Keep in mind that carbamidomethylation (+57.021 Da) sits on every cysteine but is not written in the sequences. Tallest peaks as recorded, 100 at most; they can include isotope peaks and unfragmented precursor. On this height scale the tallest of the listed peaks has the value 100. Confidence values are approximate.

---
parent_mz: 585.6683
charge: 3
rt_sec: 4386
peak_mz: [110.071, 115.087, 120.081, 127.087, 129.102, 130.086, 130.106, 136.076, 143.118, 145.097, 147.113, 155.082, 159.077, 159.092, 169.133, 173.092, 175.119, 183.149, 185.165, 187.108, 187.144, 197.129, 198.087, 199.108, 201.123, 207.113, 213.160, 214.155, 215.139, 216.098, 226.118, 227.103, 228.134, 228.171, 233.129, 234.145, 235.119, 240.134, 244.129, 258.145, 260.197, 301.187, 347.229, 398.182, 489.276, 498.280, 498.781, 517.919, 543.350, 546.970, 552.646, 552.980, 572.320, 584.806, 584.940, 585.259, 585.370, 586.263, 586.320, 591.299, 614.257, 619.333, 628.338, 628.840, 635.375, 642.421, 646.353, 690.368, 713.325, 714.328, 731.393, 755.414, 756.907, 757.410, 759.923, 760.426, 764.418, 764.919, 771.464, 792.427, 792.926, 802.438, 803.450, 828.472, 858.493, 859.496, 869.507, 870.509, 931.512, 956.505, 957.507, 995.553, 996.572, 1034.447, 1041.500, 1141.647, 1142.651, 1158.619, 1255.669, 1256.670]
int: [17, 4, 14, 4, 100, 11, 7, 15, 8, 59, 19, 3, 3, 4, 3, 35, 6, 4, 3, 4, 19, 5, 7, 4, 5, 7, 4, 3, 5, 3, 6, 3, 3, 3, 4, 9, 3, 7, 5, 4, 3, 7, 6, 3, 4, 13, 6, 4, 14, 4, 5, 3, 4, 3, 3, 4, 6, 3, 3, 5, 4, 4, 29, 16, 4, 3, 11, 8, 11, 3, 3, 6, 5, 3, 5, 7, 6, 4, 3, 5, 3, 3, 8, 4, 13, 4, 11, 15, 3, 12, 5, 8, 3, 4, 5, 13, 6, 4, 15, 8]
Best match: VKEEKPLQLVEEVSK
Assignment confidence: 0.90
Modifications: none
Backbone bonds with an ion: 10 of 14
Taxon: Bos taurus
Observed mass: 1753.983 Da
Order taken from the database: P6-L7, E11-V13
Assignments:
ion	m/z
y1-H2O	129.102
y1-NH3	130.086
y1-H2O iso1	130.106
y1	147.113
b2	228.171
y2	234.145
b4-NH3^2	235.119
y14^3	552.646
y14^3 iso1	552.980
y5	591.299
y11^2	635.375
y6	690.368
y13-H2O^2	755.414
y13^2	764.418
y13^2 iso1	764.919
y7	803.450
y14^2	828.472
y8	931.512
y10	1141.647
y10 iso1	1142.651

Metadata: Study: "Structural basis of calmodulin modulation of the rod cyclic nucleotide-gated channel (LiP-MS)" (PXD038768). Sampled organism(s): Bos taurus. Sample details: material: rod outer segment membranes. Digestion protease: trypsin. Tandem mass spectra were obtained on Orbitrap Exploris 480 by means of HCD fragmentation.